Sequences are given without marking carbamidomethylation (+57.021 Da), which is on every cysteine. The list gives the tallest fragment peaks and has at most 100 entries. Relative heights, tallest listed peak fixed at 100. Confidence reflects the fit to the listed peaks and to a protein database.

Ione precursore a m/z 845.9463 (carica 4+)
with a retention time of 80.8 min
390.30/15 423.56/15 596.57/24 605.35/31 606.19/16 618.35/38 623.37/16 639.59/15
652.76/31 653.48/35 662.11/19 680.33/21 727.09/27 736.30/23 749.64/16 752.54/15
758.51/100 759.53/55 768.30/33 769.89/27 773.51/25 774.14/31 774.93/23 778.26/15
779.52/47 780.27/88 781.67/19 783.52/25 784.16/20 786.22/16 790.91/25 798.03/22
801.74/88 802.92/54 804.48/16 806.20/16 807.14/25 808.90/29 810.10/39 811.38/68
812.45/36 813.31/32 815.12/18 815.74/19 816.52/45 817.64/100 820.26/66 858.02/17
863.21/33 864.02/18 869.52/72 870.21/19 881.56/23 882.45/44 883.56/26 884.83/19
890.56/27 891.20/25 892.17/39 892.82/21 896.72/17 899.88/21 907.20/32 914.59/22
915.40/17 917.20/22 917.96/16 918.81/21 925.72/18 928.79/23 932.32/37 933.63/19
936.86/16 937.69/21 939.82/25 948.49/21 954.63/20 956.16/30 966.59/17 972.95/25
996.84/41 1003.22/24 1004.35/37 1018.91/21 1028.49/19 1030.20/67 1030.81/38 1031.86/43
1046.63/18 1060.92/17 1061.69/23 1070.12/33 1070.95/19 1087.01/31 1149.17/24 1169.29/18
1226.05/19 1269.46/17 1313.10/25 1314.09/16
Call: MFPTIRVSFSGVDPEAKYIVLMDIVPVDNK
Probability correct: 0.90
Matched intensity: 6%
Cleavages seen: 3 of 29
Protein: T-box transcription factor TBX20 (TBX20, Q9UMR3)
Residues: 129-158
Species: Homo sapiens
Observed mass: 3379.756 Da
Stretches of unproven order: M1-S8, F9-I19, V20-D23, I24-K30
Labelled peaks: 784.16 y7, 932.32 b8, 1070.12 b19++, 768.30 y21+++ or b14++, 1030.20 y18++ or y9

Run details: This sample is of Homo sapiens origin. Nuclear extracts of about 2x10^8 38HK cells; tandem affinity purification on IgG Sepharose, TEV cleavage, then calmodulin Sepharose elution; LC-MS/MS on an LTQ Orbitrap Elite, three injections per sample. Experimental condition: strain: 38HK (HPV38 E6/E7-transformed keratinocytes); material: nuclear protein extract; extract: tandem affinity purification (IgG then calmodulin). Peptides were produced with trypsin as the protease. Mass spectrometer LTQ Orbitrap Elite, fragmentation CID. Fragments were measured at unit resolution, so match them within 0.5 m/z.